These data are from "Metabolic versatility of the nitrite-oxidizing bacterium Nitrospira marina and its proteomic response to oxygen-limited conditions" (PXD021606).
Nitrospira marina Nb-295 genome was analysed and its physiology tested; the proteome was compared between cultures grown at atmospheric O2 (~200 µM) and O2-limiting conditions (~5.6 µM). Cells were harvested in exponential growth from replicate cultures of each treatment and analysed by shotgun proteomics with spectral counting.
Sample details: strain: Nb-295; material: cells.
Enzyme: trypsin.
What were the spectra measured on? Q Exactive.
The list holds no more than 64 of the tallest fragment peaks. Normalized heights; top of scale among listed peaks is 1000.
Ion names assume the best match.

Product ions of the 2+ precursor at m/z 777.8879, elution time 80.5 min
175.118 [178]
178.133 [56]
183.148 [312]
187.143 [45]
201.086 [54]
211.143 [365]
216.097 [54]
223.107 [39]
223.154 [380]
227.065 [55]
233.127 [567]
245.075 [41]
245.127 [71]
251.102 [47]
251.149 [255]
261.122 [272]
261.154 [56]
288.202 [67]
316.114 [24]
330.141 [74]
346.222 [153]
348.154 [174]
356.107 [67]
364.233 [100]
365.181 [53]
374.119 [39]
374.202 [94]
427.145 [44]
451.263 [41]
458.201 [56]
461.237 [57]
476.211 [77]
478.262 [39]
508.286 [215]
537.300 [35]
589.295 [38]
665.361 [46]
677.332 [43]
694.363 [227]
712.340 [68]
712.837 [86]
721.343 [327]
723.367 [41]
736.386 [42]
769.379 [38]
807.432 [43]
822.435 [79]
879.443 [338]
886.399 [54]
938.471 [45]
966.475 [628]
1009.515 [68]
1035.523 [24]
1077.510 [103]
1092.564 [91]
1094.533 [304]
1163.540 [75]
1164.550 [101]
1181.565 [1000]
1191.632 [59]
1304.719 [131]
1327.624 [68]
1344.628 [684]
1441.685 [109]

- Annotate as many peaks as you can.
  175.118 → y1 +R
288.202 → y2 +L
451.263 → y3 +Y
508.286 → y4 +G
694.363 → y5 +W
879.443 → y7 +GQ
966.475 → y8 +S
1094.533 → y9 +Q
1181.565 → y10 +S
1344.628 → y11 +Y
1441.685 → y12 +P
721.343 → y12^2
211.143 → b2 +LP
374.202 → b3 +Y
461.237 → b4 +S
589.295 → b5 +Q
677.332 → y5-17
1077.510 → y9-17
712.340 → y12-18^2
712.837 → y12-17^2
183.148 → a2
769.379 → precursor-17^2
216.097 → internal SQ
223.107 → internal YS-28
233.127 → internal PY-28
251.102 → internal YS
261.122 → internal PY
330.141 → internal PYS-18
348.154 → internal PYS
476.211 → internal PYSQ

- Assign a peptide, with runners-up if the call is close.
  {"LPYSQSGQWGYLR": "99%"}